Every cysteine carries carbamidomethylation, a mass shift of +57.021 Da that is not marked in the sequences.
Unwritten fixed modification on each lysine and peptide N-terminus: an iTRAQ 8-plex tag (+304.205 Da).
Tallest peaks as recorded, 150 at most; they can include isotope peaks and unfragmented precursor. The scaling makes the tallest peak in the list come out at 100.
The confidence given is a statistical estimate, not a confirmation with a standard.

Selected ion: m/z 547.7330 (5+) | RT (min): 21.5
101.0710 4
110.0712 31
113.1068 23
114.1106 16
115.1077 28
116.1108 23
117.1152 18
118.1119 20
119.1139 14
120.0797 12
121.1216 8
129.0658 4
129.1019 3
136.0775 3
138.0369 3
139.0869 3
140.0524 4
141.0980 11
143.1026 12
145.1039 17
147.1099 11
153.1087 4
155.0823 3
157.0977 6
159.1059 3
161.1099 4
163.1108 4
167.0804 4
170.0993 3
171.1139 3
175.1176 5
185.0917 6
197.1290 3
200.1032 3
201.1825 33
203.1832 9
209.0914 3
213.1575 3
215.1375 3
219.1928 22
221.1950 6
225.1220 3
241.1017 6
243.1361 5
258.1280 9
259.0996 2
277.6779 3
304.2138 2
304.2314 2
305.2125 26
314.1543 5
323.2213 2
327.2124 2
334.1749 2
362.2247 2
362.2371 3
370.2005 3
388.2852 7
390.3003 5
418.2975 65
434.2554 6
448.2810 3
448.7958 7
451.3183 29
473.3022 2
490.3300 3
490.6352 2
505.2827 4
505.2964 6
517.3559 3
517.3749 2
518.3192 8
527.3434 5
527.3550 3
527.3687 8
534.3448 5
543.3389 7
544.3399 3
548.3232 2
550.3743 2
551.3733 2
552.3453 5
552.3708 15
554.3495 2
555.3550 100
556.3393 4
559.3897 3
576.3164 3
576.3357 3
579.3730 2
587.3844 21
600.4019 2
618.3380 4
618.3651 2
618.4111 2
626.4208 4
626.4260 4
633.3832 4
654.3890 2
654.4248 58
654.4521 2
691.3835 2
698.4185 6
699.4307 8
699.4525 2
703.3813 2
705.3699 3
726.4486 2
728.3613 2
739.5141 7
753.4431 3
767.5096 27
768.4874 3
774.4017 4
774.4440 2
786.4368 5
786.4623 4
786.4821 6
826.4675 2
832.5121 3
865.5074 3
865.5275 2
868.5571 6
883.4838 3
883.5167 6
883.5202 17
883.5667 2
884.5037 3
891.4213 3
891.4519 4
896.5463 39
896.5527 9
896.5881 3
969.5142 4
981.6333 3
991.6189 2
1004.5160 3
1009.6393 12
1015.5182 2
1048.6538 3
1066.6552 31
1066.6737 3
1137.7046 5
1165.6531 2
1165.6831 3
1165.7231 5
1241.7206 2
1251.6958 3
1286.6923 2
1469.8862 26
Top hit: LHVIELGAQPGKPSFTK 0.99
Chemical formula: C105[13C]21H208N31[15N]3O32 | Error: -0.9 ppm | Backbone bonds with an ion: 14 of 16 | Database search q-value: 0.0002 | Residues the ladder does not order: P10-K12
Fragment ions: 555.3550 b2, 418.2975 b1, 654.4248 b3, 110.0712 Imm-H, 1066.6552 b7, 451.3183 y1, 115.1077 reporter ion, 767.5096 b4, 305.2125 intact tag, 1469.8862 y8, 113.1068 reporter ion, 116.1108 reporter ion, 587.3844 internal PGK, 118.1119 reporter ion, 117.1152 reporter ion, 883.5202 y5, 114.1106 reporter ion, 552.3708 y2, 119.1139 reporter ion, 1009.6393 b6, 896.5527 b5, 121.1216 reporter ion, 699.4307 y3, 739.5141 a4, 157.0977 internal PS-CO, 185.0917 internal PS, 868.5571 a5, 1137.7046 b8, 243.1361 internal IE, 390.3003 a1, 626.4260 a3, 129.0658 internal GA, 167.0804 internal PS-H2O, 786.4623 y4, 101.0710 Imm-Q, 633.3832 b9^2, 155.0823 internal PG, 527.3550 a2, 1048.6538 b7-H2O, 225.1220 internal IE-H2O, 490.3300 internal GK, 171.1139 internal LG, 200.1032 internal AQ, 215.1375 internal IE-CO, 865.5074 y5-H2O, 490.6352 y8^3, 726.4486 y8-H2O^2, 991.6189 b6-H2O

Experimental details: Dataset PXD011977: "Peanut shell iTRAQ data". Sample species: Arachis hypogaea. The sample: run type: fraction series; material: shell; extract: high-pH reversed-phase peptide fraction; itraq channels: mixed treatment conditions. Cleaved with trypsin. Instrument = TripleTOF 5600.